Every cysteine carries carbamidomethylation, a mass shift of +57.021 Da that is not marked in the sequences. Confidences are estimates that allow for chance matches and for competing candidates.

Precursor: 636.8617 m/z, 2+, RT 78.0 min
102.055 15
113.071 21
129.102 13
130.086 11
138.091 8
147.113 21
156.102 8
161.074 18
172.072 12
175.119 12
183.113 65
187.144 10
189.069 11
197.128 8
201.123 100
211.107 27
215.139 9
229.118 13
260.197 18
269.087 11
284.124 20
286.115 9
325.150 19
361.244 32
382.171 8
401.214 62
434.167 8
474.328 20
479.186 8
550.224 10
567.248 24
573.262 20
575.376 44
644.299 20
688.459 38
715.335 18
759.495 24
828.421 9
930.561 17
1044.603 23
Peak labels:
mz,ion
147.11,y_1 +K
260.20,y_2 +L
361.24,y_3 +T
474.33,y_4 +L
575.38,y_5 +T
688.46,y_6 +L
759.50,y_7 +A
930.56,y_9 +GN
1044.60,y_10 +N
229.12,b_2 +EV
129.10,y_1-H2O
130.09,y_1-NH3
211.11,b_2-H2O
325.15,b_3-H2O
382.17,b_4-H2O
567.25,b_6-H2O
102.06,a_1
201.12,a_2
172.07,internal NG
187.14,internal LT-CO
197.13,internal LT-H2O
215.14,internal LT
286.12,internal NGN
Candidates, best first: {"EVNGNALTLTLK": "high"}
Chemical formula: C55H97N15O19
Share of listed intensity explained: 61%
Bond coverage: 9 of 11
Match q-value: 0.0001
Protein: Cellular retinoic acid-binding protein 1 (H-FABP, M9P0N9)
Protein positions: 108-119
Protein's organism: Sparus aurata
Stretches of unproven order: E1-V2, G4-N5
Likely also present: GMEPADPDAPVLAAGDPER (3+), giving y_1 175.12, b_2 189.07, y_3 401.21, y_5 573.26, y_6 644.30, y_7 715.34, y_8 828.42

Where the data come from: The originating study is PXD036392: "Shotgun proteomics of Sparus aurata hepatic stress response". Sample: Sparus aurata. Liver proteins extracted in urea/thiourea/CHAPS, cleaned up, SP3 digestion with Trypsin/LysC; 500 ng peptides on nanoLC (50 cm C18 EASY-Spray) coupled to Q Exactive, positive-mode DDA top-10 HCD, label-free. Recorded for this sample: material: liver; trial: overcrowding; time: 54 days. Enzymatic digestion was performed using trypsin. Mass spectrometer: Q Exactive.